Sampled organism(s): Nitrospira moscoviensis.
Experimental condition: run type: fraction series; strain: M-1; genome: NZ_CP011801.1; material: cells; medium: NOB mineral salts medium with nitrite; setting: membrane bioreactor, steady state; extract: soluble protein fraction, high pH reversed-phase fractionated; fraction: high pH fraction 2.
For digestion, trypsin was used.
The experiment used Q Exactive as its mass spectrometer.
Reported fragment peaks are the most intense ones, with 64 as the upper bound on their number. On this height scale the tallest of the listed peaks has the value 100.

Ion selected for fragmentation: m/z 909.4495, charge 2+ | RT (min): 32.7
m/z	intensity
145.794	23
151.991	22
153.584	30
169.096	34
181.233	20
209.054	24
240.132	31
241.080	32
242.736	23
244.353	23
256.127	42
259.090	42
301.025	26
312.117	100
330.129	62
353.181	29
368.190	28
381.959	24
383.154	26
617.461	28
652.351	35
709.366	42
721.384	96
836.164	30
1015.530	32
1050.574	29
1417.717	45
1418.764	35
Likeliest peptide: EEAAPAAQNSKPGPVGPTP [90%]
Modifications: none
Elemental formula: C78H124N22O28
Calculated mass: 1816.8955 Da
Share of listed intensity explained: 63%
Backbone bonds with an ion: 5 of 18
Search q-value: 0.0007
From protein: Uncharacterized protein (NITMOv2_0744, A0A0K2G8B8)
Position in protein: 648-666
Organism: Nitrospira moscoviensis
Measured neutral mass: 1816.884 Da
Stretches of unproven order: P5-Q8, N9-K11, P12-P19
Fragment assignments:
| m/z | ion |
|---|---|
| 169.096 | internal-AP |
| 240.132 | internal-AAP |
| 241.080 | b2-18 |
| 256.127 | internal-GPT |
| 259.090 | b2 |
| 312.117 | b3-18 |
| 330.129 | b3 |
| 353.181 | y4-18 |
| 368.190 | internal-PAAQ |
| 383.154 | b4-18 |
| 709.366 | y15^2 |
| 721.384 | y8 |
| 1050.574 | y11 |
| 1417.717 | y15 |